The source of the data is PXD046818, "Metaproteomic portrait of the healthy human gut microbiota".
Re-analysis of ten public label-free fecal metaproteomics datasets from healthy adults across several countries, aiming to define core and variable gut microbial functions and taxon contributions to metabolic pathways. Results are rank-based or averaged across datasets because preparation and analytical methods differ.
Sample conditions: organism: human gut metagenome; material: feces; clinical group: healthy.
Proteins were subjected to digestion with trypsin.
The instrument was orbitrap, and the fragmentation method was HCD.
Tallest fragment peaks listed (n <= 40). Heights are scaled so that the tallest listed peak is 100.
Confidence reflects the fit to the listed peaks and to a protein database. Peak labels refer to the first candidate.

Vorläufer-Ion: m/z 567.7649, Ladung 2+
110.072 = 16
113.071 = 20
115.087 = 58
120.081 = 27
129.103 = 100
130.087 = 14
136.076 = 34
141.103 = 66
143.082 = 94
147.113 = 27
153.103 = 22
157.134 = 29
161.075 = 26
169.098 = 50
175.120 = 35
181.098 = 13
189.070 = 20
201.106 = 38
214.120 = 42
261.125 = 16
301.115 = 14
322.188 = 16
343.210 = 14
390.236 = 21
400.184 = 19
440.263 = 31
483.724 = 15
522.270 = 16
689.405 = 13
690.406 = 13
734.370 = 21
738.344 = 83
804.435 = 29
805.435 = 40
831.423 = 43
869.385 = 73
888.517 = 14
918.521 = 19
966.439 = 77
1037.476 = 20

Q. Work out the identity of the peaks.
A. y1 +R (175.12), y2 +F (322.19), y4 +AE (522.27), y6 +SE (738.34), y7 +M (869.39), y8 +P (966.44), y8++ (483.72), y9 +A (1037.48), b2 +PA (169.10), a2 (141.10), Imm-F (120.08)

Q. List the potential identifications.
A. PAPMSEAEFR - 99%

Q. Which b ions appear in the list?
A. b2.

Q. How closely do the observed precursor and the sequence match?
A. The m/z should be 567.7660 in theory, so the error is -2.0 ppm.